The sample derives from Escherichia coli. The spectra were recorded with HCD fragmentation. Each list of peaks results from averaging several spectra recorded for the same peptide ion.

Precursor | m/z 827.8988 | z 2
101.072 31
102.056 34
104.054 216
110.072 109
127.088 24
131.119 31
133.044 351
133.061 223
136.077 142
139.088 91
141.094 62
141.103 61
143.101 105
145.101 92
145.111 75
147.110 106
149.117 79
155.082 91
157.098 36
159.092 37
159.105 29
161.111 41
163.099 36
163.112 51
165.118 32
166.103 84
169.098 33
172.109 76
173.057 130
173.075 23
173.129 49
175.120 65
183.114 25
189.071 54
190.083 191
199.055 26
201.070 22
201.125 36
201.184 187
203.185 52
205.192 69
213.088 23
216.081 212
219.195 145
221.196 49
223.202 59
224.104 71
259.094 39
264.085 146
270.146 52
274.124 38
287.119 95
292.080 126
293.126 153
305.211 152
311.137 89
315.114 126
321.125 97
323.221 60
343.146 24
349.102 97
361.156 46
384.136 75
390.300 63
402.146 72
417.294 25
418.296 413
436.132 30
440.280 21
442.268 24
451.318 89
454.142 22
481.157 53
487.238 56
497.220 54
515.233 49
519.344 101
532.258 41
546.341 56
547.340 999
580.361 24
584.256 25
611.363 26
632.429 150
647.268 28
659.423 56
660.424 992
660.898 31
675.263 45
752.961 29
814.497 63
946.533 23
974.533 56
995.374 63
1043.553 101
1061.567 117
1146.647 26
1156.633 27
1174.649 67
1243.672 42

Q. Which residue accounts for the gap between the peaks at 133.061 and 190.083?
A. The match is glycine (G): gap 57.022, residue mass 57.021.

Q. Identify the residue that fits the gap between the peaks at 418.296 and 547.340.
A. Gap of 129.044 observed, consistent with residue mass 129.043 for glutamate (E).

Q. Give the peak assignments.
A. y1 +N (133.061) | y2 +G (190.083) | y3 +M (321.125) | y4 +C(cam) (481.157) | y9 (995.374) | b1 +(itraq8)-I (418.296) | b2 +E (547.340) | b3 +I (660.424) | b5 +PG (814.497) | b6 +C(cam) (974.533) | b7 +S (1061.567) | b8 +L (1174.649) | y2-NH3 (173.057) | b7-H2O (1043.553) | b8-H2O (1156.633) | a1 (390.300) | a2 (519.344) | a3 (632.429) | a6 (946.533) | a8 (1146.647) | internal-PG-CO (127.088) | internal-PG (155.082) | internal-SL-CO (173.129) | internal-SL-H2O (183.114) | internal-MG (189.071) | internal-SL (201.125) | internal-C(cam)M-CO (264.085) | internal-LC(cam) (274.124) | internal-C(cam)M (292.080) | internal-PGC(cam) (315.114) | internal-C(cam)SL-H2O (343.146) | internal-C(cam)MG (349.102) | internal-C(cam)SL (361.156) | internal-PGC(cam)S (402.146) | internal-PGC(cam)SL (515.233) | internal-PGC(cam)SLC(cam) (675.263) | Imm-E (102.056) | Imm-M (104.054) | Imm-C(cam) (133.044) | tag ion (305.211)

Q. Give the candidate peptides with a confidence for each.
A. {"(itraq8)-IEIPGC(cam)SLC(cam)MGN": "99%"}

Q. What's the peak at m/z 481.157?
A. mz=481.157; ion=y4; description=the last 4 residues (CMGN), charge 1+